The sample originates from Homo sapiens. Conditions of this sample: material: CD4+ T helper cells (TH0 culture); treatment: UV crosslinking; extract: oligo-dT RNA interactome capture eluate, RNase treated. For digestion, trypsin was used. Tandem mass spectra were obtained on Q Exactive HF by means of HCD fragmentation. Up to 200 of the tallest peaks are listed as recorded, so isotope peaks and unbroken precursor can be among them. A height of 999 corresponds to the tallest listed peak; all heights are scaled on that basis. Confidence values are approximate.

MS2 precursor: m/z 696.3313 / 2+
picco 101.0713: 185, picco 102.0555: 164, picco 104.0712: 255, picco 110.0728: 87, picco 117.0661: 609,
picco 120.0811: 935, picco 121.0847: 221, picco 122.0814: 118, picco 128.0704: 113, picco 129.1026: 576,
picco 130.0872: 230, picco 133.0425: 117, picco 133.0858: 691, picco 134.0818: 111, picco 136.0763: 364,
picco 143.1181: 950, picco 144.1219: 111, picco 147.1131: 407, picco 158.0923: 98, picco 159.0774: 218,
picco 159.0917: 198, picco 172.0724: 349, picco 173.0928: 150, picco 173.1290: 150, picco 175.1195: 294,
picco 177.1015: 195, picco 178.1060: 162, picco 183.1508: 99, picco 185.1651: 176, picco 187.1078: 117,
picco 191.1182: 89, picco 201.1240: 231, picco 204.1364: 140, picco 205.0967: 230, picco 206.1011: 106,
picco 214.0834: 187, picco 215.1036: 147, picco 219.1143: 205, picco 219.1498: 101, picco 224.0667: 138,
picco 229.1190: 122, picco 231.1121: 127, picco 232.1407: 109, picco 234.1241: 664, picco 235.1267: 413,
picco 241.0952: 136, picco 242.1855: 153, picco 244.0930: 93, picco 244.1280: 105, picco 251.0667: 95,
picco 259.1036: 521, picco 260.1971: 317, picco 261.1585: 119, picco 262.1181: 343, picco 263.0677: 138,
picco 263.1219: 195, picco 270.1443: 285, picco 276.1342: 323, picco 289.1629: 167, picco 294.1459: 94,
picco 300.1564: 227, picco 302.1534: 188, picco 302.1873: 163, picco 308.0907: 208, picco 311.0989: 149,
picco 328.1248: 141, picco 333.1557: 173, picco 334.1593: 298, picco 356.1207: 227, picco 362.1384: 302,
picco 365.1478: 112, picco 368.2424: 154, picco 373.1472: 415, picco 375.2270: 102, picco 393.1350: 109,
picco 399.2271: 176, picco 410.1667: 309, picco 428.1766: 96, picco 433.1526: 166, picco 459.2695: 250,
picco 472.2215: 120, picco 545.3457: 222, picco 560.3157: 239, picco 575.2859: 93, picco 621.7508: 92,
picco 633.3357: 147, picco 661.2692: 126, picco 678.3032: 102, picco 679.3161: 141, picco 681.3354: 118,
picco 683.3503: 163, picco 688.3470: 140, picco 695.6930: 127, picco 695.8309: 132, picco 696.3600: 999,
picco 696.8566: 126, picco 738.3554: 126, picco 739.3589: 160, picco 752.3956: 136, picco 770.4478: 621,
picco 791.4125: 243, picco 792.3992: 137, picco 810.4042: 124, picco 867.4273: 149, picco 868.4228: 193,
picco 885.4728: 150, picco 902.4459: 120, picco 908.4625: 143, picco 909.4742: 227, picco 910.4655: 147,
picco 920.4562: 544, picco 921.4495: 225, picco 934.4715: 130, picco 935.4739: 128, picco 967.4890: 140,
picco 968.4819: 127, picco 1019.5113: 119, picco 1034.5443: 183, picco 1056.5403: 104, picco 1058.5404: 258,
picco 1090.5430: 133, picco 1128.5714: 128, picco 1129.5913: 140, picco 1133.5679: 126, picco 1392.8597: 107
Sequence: [+57.0215]-SNNVEMDWVLK [moderate]
Observed mass: 1390.648 Da
What each peak is: {"102.0555": "imm. E", "117.0661": "a1", "129.1026": "y1-H2O", "130.0872": "y1-NH3", "147.1131": "y1", "159.0917": "imm. W", "231.1121": "a2", "241.0952": "b2-H2O", "242.1855": "y2-H2O", "259.1036": "b2", "260.1971": "y2", "356.1207": "b3-NH3", "373.1472": "b3", "433.1526": "internal MDW", "545.3457": "y4", "791.4125": "y6", "902.4459": "y7-H2O", "920.4562": "y7", "1133.5679": "y9"}